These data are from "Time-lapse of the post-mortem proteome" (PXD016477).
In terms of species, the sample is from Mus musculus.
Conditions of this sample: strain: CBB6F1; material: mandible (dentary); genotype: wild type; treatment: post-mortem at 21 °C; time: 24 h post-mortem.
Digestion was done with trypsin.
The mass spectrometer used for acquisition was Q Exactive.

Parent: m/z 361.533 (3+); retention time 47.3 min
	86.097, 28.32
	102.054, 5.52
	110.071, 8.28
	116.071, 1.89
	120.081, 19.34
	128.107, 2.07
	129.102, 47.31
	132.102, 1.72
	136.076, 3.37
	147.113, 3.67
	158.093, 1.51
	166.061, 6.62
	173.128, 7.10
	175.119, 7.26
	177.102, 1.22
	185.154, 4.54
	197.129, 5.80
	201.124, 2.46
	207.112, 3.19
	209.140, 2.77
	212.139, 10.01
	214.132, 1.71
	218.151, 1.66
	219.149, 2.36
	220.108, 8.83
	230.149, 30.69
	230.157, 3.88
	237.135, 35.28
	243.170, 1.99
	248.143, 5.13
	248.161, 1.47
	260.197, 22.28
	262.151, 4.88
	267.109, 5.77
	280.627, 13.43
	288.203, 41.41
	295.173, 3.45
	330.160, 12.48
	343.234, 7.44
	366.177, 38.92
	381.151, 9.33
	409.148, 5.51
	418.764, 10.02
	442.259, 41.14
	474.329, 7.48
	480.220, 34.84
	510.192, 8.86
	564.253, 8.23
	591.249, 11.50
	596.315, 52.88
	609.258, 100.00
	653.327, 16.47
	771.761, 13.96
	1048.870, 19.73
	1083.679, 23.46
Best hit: VHENEITKL
Confidence: very high, 99%
PTMs: none; Calculated mass: 1081.5768 Da; Intensity explained: 42%; Cleavages seen: 6 of 8; Protein match: Decorin (Dcn, P28654); Protein positions: 152-160; Taxon: Mus musculus; Peptide ends: one end was not made by the enzyme; Residues the ladder does not order: V1-H2, I6-T7
Peak assignments: 609.26: b5; 366.18: b3; 237.14: b2; 480.22: b4; 86.10: immonium L/I; 260.20: y2; 591.25: b5-18; 381.15: internal HEN; 510.19: internal HENE; 110.07: immonium H; 474.33: y4; 343.23: y3-18; 102.05: immonium E; 209.14: a2; 243.17: y2-17; 132.10: y1